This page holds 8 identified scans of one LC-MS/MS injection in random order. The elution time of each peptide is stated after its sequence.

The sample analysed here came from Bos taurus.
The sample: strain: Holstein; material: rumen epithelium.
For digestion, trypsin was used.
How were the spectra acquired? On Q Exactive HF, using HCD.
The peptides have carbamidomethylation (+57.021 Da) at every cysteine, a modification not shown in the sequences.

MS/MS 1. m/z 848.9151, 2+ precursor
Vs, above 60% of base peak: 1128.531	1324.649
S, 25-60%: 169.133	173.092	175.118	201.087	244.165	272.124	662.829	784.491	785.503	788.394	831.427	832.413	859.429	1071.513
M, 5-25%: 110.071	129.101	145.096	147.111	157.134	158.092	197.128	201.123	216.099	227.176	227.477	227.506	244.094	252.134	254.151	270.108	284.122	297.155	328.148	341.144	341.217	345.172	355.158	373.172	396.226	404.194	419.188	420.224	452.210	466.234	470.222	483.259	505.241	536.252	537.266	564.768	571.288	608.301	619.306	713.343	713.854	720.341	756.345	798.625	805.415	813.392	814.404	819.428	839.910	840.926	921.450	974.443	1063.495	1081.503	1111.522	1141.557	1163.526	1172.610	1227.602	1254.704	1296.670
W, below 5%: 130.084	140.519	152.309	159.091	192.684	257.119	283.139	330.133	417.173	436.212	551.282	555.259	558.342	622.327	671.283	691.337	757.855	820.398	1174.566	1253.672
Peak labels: y1 at 147.11, y2 at 244.17, y3 at 404.19, y4 at 505.24, y6 at 691.34, y7 at 788.39, y8 at 859.43, y9 at 974.44, y10 at 1071.51, y10^2 at 536.25, y11 at 1128.53, y11^2 at 564.77, y12 at 1227.60, y13 at 1324.65, y13^2 at 662.83, y14^2 at 713.34, y16^2 at 813.39, b2 at 201.09, b3 at 272.12, b4 at 373.17, b5 at 470.22, y1-H2O at 129.10, y1-NH3 at 130.08, y11-NH3 at 1111.52, b4-H2O at 355.16, b5-H2O at 452.21, b6-H2O at 551.28, b7-H2O at 608.30, b13-H2O at 1174.57, a2 at 173.09, a4 at 345.17, prec-H2O^2 at 839.91, int. PV-CO at 169.13, int. PV at 197.13, int. VT at 201.12, int. GPD at 270.11, int. PDA at 284.12, int. GPDA at 341.14, int. PVGPDA at 537.27
Ranking:
1. AEATPVGPDAPSVTCPK [near certain]
Recorded at 23.8 min

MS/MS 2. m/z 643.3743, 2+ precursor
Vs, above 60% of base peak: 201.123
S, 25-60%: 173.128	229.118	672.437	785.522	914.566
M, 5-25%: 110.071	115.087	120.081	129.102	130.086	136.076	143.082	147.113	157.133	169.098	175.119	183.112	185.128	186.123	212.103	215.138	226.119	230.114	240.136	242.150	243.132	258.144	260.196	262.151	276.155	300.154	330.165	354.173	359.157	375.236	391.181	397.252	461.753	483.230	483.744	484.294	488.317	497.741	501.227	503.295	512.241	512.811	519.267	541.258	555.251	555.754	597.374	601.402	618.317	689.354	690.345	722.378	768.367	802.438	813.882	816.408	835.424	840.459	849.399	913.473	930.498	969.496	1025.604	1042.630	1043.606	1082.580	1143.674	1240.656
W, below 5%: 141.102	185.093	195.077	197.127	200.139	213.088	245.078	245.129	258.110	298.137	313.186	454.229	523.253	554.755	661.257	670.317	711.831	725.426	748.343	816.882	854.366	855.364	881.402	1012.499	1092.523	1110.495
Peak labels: y1 at 175.12, y2 at 262.15, y3 at 375.24, y4 at 488.32, y5 at 601.40, y6 at 672.44, y7 at 785.52, y8 at 914.57, y9 at 1042.63, y10 at 1143.67, b2 at 143.08, b5 at 501.23, y2-NH3 at 245.13, y9-NH3 at 1025.60, y9-H2O^2 at 512.81, b3-H2O at 226.12, b4-H2O at 354.17, a2 at 115.09, int. TQE at 359.16
Ranking:
1. AATQELALLISR [near certain]
Another precursor seems to contribute: ISIEMNGTLEDQLSHLK/3 at m/z 643.33, with y1 at 147.11, b2 at 201.12, y2 at 260.20, y3 at 397.25, y5 at 597.37, y6 at 725.43, y7 at 840.46, y8 at 969.50, y9 at 1082.58, y11 at 1240.66
Recorded at 50.0 min

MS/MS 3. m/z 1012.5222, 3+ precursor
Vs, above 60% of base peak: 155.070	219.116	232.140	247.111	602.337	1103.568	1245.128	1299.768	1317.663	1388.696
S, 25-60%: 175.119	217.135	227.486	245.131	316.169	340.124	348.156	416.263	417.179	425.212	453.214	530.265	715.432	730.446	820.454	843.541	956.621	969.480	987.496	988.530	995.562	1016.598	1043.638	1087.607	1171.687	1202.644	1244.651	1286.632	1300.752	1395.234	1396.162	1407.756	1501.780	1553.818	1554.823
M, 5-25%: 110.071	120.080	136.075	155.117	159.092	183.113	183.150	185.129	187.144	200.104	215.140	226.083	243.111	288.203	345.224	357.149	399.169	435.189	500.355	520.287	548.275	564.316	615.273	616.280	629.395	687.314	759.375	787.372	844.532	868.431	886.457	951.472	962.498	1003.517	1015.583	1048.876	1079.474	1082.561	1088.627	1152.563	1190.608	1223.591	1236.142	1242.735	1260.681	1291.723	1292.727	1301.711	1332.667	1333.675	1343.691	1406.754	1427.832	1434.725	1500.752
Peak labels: y1 at 175.12, y2 at 232.14, y3 at 345.22, y4 at 416.26, y5 at 602.34, y6 at 715.43, y8 at 988.53, y9 at 1103.57, y10 at 1202.64, y11 at 1317.66, y12 at 1388.70, y13 at 1501.78, y22^2 at 1244.65, y25^2 at 1395.23, b2 at 247.11, b3 at 348.16, b4 at 435.19, b5 at 548.28, b9 at 987.50, b12 at 1332.67, y22-NH3^2 at 1236.14, b2-CH4SO at 183.11, b4-H2O at 417.18, b5-H2O at 530.27, b9-H2O at 969.48, b14-NH3^2 at 759.38, b21-NH3^2 at 1152.56, a2 at 219.12, int. IA at 185.13, int. TI-CO at 187.14, int. TI at 215.14, immonium F at 120.08, immonium W at 159.09, b12 M+1 at 1333.68
Ranking:
1. M[+15.9949]VTSIPGREPTFTTIADVDCLLWAIGR [very likely]
Recorded at 54.8 min

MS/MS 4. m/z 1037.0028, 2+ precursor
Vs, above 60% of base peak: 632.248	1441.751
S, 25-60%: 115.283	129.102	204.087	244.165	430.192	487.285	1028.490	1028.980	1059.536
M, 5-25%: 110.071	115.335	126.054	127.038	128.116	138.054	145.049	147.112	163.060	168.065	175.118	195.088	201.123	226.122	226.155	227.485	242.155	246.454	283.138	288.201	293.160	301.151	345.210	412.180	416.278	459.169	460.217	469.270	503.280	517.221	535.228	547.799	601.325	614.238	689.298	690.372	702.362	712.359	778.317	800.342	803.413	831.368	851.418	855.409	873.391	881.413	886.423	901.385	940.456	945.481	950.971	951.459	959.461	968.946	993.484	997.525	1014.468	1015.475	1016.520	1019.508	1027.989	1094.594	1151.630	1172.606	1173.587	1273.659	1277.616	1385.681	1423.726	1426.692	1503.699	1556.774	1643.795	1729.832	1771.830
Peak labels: y1 at 147.11, y2 at 244.17, y3 at 345.21, y6 at 702.36, y7 at 803.41, y9 at 945.48, y10 at 1059.54, y11 at 1172.61, y12 at 1273.66, y14 at 1441.75, y15 at 1556.77, y16 at 1643.80, y18^2 at 950.97, b3 at 301.15, b4 at 430.19, b5 at 517.22, b6 at 632.25, b8 at 800.34, b9 at 901.39, b10 at 1014.47, y1-H2O at 129.10, y2-H2O at 226.16, y14-H2O at 1423.73, b3-H2O at 283.14, b4-H2O at 412.18, b6-H2O at 614.24, a9 at 873.39, prec-H2O^2 at 1027.99, prec-NH3^2 at 1028.49, b10 M+1 at 1015.48
Ranking:
1. GDKESDPATINAATELDTPK [near certain]
Recorded at 27.2 min

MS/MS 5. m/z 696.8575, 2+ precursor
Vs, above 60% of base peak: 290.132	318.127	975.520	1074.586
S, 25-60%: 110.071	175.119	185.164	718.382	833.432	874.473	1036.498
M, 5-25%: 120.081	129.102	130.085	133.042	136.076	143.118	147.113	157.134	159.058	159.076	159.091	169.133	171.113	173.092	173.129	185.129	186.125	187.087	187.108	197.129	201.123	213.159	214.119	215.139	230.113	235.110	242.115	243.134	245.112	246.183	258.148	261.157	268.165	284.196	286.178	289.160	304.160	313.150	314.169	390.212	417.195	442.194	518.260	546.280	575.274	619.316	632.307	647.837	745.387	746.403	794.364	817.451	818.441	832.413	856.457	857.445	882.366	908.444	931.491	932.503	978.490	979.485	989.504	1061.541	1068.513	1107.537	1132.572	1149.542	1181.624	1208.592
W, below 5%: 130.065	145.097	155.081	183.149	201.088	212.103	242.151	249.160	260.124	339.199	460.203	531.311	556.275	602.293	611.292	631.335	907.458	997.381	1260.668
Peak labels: y1 at 175.12, y5 at 632.31, y6 at 745.39, y7 at 832.41, y8 at 979.49, y9 at 1036.50, y10 at 1107.54, y11 at 1208.59, b2 at 185.13, b3 at 286.18, b3-H2O at 268.17, b4-H2O at 339.20, a2 at 157.13, immonium F at 120.08
Ranking:
1. ALTAGFSLEEAQR [near certain]
Another precursor seems to contribute: MWVTGVVTQGASR/2 at m/z 696.36, with b2 at 318.13, y4 at 390.21, b3 at 417.20, y6 at 619.32, y7 at 718.38, y8 at 817.45, y9 at 874.47, y10 at 975.52, y11 at 1074.59, y12 at 1260.67
Recorded at 37.4 min

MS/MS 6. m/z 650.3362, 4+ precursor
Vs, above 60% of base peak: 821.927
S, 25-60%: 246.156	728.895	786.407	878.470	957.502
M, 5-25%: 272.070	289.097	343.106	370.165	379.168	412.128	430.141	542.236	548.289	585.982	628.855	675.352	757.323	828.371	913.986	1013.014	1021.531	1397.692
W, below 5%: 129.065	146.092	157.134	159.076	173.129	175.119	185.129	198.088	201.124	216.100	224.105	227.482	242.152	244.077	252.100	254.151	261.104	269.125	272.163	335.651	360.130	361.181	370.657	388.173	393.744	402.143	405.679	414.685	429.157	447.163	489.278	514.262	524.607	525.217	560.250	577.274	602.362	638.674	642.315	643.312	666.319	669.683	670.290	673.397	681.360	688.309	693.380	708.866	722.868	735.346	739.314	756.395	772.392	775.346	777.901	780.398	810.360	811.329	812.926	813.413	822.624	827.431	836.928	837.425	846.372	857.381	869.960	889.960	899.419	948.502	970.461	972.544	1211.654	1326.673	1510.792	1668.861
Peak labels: y1 at 175.12, y2 at 246.16, y3 at 361.18, y4 at 489.28, y5 at 602.36, y6 at 673.40, y7^2 at 393.74, y9 at 972.54, y11^2 at 628.86, y12^2 at 693.38, y13^2 at 728.90, y14^2 at 786.41, y14^3 at 524.61, y15^2 at 821.93, y15^3 at 548.29, y16^2 at 878.47, y16^3 at 585.98, y17^2 at 913.99, b2 at 272.07, b3 at 343.11, b4 at 430.14, y14-NH3^2 at 777.90, y15-H2O^2 at 812.93, y15-NH3^2 at 813.41, y16-NH3^2 at 869.96, b4-H2O at 412.13, b5-H2O at 525.22, a2 at 244.08, a4 at 402.14, int. AI-CO at 157.13, int. AS at 159.08, int. SL-CO at 173.13, int. AI at 185.13, int. SL at 201.12, int. LQ at 242.15
Ranking:
1. [-17.0265]-QCASLQTAIADAEQRGELALKDAR [very likely]
Recorded at 52.5 min

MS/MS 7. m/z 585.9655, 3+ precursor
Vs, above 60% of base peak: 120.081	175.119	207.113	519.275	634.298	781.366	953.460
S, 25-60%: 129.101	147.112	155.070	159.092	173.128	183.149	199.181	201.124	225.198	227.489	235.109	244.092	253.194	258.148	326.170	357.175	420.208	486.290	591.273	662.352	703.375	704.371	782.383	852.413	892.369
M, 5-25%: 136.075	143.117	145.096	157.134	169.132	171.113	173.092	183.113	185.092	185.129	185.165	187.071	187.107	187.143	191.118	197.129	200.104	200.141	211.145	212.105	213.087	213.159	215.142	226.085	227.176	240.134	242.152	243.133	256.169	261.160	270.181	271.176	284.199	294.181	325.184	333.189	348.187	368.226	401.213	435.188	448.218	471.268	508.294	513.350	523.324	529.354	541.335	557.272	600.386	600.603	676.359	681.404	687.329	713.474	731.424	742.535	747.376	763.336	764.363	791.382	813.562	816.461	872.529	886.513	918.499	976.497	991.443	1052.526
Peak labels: y1 at 147.11, y4 at 420.21, y5 at 519.28, y6 at 634.30, y7 at 781.37, y8 at 852.41, y9 at 953.46, y10 at 1052.53, b2 at 235.11, b3 at 348.19, b5 at 591.27, b6 at 704.37, y1-H2O at 129.10, y2-H2O at 258.15, y3-H2O^2 at 173.09, b6-NH3 at 687.33, a2 at 207.11, int. LEN at 357.18, int. TAFD at 435.19, immonium F at 120.08
Ranking:
1. SFLENLVTAFDVGSEK [near certain]
Recorded at 54.9 min

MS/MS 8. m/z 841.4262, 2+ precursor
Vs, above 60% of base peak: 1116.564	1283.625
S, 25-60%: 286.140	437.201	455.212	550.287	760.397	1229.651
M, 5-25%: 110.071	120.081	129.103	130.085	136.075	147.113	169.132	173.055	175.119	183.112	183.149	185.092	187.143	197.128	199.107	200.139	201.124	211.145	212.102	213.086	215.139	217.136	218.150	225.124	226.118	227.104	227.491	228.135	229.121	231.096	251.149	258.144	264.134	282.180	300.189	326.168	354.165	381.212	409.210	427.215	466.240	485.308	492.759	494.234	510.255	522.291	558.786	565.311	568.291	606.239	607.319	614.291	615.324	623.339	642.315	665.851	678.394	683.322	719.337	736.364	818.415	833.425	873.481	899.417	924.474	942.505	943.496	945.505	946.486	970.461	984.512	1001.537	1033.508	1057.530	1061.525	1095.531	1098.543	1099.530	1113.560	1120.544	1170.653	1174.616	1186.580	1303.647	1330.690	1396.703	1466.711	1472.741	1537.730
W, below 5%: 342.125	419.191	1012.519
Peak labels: y1 at 175.12, y4 at 466.24, y5 at 565.31, y6 at 678.39, y8 at 942.51, y9 at 1057.53, y10 at 1186.58, y11 at 1283.63, y11^2 at 642.32, y12 at 1396.70, b2 at 173.06, b3 at 286.14, b4-H2O at 381.21, b10-H2O at 1099.53, a3 at 258.14, int. LPED at 455.21, int. PEDTY at 606.24, immonium Y at 136.08
Ranking:
1. DGLLPEDTYIVGYAR [near certain]
Recorded at 51.6 min